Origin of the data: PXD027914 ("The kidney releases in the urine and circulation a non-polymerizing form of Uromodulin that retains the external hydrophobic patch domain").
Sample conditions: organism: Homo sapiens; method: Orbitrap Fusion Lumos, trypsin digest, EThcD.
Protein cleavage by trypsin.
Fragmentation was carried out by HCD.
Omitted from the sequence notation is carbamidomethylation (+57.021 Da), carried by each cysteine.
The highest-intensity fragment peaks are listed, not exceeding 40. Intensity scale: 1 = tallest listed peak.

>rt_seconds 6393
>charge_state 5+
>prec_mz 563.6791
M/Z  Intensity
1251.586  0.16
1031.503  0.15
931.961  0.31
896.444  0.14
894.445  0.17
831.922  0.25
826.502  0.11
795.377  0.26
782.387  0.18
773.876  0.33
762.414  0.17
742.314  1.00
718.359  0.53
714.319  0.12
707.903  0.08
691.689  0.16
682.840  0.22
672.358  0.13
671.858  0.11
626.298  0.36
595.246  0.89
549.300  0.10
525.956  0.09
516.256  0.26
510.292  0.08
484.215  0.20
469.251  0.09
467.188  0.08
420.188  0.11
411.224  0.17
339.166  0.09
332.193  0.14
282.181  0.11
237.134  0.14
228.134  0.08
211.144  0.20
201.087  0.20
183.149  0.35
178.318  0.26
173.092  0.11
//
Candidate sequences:
* VHDDQFPLAEVQALGYHVYYHGQK	0.99
Elemental formula: C130H184N34O37 | Error: +1.0 ppm | Backbone bonds with an ion: 17 of 23 | Residues the ladder does not order: V1-H2, G15-Y16, G22-K24
Labelled peaks: {"y3": 332.193, "y4": 469.251, "y6": 795.377, "y7": 894.445, "y8": 1031.503, "y8++": 516.256, "y11++": 682.840, "y12++": 718.359, "y14++": 831.922, "y15++": 896.444, "y16++": 931.961, "y18+++": 691.689, "b2": 237.134, "b4": 467.188, "b5": 595.246, "b6": 742.314, "b7++": 420.188, "b11++": 626.298, "b14++": 782.387, "b14-NH3++": 773.876, "a6": 714.319, "internal-AE-CO": 173.092, "internal-PL-CO": 183.149, "internal-AE": 201.087, "internal-PL": 211.144, "internal-VQ": 228.134, "internal-PLA": 282.181, "internal-PLAE": 411.224, "internal-PLAEV": 510.292}